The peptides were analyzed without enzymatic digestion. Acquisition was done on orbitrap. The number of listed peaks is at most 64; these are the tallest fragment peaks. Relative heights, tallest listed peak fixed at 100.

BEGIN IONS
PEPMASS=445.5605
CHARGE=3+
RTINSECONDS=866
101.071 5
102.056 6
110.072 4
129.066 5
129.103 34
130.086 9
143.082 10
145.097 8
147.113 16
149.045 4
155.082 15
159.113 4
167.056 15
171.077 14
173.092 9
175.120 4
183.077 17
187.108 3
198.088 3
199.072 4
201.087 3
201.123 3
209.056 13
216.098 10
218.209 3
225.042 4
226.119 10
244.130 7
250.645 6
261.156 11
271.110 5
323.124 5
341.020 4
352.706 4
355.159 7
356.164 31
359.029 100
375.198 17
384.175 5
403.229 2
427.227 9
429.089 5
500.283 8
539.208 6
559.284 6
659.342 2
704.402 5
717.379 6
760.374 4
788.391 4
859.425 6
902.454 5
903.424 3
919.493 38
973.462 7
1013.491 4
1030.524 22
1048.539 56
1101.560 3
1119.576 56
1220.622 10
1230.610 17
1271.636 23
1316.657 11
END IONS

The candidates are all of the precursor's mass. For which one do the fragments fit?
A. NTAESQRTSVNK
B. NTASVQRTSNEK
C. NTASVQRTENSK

A, namely NTAESQRTSVNK. The matched b and y ions number 9 for A, 5 for B and 5 for C.

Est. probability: 0.99
Fragment assignments: y10 1119.576, y9 1048.539, y8 919.493, y1-H2O 129.103, y9-H2O 1030.524, y1 147.113, y2 261.156, b2 216.098, y11 1220.622, y1-NH3 130.086, y2-NH3 244.130, immonium E 102.056, immonium Q 101.071, y6 704.402, y6++ 352.706, b2-NH3 199.072, y10-H2O 1101.560, b2-H2O 198.088